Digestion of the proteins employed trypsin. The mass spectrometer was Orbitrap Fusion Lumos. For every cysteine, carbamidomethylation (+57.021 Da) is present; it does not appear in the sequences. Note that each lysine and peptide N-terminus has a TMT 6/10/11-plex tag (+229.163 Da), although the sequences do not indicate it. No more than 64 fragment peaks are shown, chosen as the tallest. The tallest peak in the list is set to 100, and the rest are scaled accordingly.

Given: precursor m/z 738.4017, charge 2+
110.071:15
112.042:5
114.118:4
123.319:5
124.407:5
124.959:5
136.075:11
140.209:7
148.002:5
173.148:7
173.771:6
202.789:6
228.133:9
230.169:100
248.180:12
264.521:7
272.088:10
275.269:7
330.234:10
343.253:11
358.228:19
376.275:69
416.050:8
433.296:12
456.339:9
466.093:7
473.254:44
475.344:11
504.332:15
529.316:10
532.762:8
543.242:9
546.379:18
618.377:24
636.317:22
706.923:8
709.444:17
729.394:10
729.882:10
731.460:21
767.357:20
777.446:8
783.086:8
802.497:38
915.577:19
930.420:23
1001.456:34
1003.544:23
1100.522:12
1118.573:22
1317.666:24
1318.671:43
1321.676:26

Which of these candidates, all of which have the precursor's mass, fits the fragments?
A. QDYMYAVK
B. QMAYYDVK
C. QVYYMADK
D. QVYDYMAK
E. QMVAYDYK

Option A.

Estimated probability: 0.99
Annotated peaks: tag ion = 230.17, y_1 = 376.28, b_2 = 473.25, b_6 = 1001.46, y_6 = 1003.54, b_5 = 930.42, y_7 = 1118.57, b_3 = 636.32, b_4 = 767.36, b_1 = 358.23, y_3 = 546.38, y_4 = 709.44, b_7 = 1100.52, y_2 = 475.34, imm(Y) = 136.08, parent-NH3++ = 729.88, a_1 = 330.23, parent-H2O++ = 729.39